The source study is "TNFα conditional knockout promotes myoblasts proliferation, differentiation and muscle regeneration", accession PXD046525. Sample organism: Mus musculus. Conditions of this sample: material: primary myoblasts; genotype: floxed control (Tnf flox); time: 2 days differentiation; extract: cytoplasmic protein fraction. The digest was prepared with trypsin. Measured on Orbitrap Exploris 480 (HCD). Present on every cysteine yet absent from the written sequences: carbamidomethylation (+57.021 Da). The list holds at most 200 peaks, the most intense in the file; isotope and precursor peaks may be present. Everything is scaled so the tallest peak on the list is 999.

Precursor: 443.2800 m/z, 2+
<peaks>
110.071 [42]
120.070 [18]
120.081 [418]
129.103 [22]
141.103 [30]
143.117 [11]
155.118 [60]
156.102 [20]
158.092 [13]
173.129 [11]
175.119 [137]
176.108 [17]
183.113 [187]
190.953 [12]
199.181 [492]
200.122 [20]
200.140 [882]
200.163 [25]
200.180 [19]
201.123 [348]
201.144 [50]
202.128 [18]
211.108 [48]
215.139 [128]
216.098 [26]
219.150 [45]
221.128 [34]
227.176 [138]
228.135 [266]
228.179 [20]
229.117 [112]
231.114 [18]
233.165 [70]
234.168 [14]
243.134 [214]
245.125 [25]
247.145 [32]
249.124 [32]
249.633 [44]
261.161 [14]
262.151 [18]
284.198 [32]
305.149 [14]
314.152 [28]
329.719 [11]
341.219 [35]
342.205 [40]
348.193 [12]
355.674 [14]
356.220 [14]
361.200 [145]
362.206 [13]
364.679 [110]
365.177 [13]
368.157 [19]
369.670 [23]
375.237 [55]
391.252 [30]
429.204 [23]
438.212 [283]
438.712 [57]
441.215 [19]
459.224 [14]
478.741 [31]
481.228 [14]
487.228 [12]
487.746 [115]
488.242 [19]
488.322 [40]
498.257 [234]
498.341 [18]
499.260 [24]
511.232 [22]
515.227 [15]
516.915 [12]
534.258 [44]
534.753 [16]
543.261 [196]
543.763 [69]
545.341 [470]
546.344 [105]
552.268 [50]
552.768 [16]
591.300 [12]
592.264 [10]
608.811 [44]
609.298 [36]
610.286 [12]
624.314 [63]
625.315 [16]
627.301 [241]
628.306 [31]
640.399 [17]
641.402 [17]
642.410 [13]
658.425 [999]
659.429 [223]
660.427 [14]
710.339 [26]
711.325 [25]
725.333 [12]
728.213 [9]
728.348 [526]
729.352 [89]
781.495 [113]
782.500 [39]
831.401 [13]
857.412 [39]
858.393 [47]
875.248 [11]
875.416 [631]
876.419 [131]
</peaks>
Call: NILGILSR [secure]
Theoretical neutral mass: 884.5444 Da
Precursor mass error: +1.2 ppm
Explained intensity: 34%
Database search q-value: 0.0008
Protein: Protein mono-ADP-ribosyltransferase PARP4 (Parp4, E9PYK3)
Precursor neutral mass: 884.545 Da
Assignments: 158.092 -> y1-17; 175.119 -> y1; 200.140 -> a2; 211.108 -> b2-17; 228.135 -> b2; 245.125 -> y2-17; 262.151 -> y2; 284.198 -> ILG internal; 329.719 -> y6^2+; 341.219 -> b3; 375.237 -> y3; 488.322 -> y4; 545.341 -> y5; 546.344 -> y5 M+1; 641.402 -> y6-17; 642.410 -> y6-17 M+1; 658.425 -> y6; 659.429 -> y6 M+1; 660.427 -> y6 M+2
Likely interfering peptide: LLEVFTEHWR, charge 3, m/z 443.90; its peaks: 227.176 -> b2; 356.220 -> b3; 361.200 -> y2; 498.257 -> y3; 627.301 -> y4; 728.348 -> y5; 875.416 -> y6